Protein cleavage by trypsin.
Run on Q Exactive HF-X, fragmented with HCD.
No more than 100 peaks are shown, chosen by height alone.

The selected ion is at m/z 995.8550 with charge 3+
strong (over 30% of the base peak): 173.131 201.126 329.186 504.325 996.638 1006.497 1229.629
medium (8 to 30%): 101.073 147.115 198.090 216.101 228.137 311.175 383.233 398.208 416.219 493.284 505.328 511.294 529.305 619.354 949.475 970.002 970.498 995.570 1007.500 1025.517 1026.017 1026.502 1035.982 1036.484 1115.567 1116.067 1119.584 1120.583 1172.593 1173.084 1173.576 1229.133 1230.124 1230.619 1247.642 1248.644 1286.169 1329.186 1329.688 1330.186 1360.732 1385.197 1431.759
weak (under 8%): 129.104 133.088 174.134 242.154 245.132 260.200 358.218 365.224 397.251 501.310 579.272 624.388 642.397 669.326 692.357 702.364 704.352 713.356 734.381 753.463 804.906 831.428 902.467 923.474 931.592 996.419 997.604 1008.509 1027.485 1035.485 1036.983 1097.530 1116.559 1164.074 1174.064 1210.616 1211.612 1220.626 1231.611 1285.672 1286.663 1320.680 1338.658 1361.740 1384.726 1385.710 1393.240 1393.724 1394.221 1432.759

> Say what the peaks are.
101.073 immonium Q, 129.104 y1-H2O, 147.115 y1, 173.131 a2, 174.134 a2 13C, 198.090 QS-H2O internal, 201.126 b2, 216.101 QS internal, 228.137 VQ internal, 242.154 IQ internal, 245.132 PF internal, 260.200 y2, 311.175 b3-H2O, 329.186 b3, 358.218 PFI internal, 398.208 b4-H2O, 416.219 b4, 501.310 a5, 504.325 y4, 505.328 y4 13C, 511.294 b5-H2O, 529.305 b5, 619.354 y5, 642.397 b6, 734.381 y6, 804.906 b16-NH3^2, 902.467 b8-NH3, 949.475 y8, 970.002 y19^2, 970.498 y19^2 13C, 1006.497 y9, 1007.500 y9 13C, 1008.509 y9 13C2, 1025.517 y20-NH3^2, 1026.017 y20-NH3^2 13C, 1115.567 y21^2, 1116.067 y21^2 13C, 1119.584 y10, 1120.583 y10 13C, 1164.074 y22-NH3^2, 1172.593 y22^2, 1229.133 y23^2, 1229.629 y23^2 13C, 1230.124 y23^2 13C2, 1230.619 y23^2 13C3, 1247.642 y11, 1248.644 y11 13C, 1285.672 y24^2, 1286.169 y24^2 13C, 1286.663 y24^2 13C2, 1320.680 y25-NH3^2, 1329.186 y25^2, 1329.688 y25^2 13C, 1330.186 y25^2 13C2, 1360.732 y12, 1361.740 y12 13C, 1431.759 y13, 1432.759 y13 13C

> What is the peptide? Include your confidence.
TVQSLLNYQGAGHNAAIQIGSQDDPFIK
Conf.: firm
Also possible: none close

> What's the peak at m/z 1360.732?
Ion y12 is the peak at m/z 1360.732: the last 12 residues (IQIGSQDDPFIK), charge 1+.

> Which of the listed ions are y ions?
y1, y2, y4, y5, y6, y8, y9, y10, y11, y12, y13, y19, y21, y22, y23, y24 and y25.

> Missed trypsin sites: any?
No.

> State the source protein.
Aldehyde-alcohol dehydrogenase (adhE, A0AB35G039, Leuconostoc gelidum), residues 380 to 407.